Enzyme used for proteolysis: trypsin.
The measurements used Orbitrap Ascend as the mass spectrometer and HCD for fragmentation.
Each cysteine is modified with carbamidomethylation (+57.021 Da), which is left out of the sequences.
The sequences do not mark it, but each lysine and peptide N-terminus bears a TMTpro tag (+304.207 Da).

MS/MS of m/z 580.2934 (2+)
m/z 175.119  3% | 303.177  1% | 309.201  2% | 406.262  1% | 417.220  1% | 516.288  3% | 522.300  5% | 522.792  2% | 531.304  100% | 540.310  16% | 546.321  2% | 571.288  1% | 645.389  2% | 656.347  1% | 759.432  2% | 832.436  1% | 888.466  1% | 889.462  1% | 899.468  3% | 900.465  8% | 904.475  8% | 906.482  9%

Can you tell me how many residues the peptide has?
The peptide has 7 residues.

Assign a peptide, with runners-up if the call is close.
TAS[Phospho]VNQR, 98%

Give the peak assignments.
175.12 y1
303.18 y2
406.26 b1
417.22 y3
516.29 y4
531.30 precursor-98^2
546.32 b3-98
571.29 precursor-18^2
645.39 b4-98
656.35 y6-98
759.43 b5-98

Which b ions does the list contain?
b1.

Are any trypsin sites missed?
No missed cleavages.

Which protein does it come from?
Abl interactor 2 (ABI2, Q9NYB9), residues 231 to 237.

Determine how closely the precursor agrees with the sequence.
Using the theoretical m/z of 580.2932, one obtains an error of +0.3 ppm.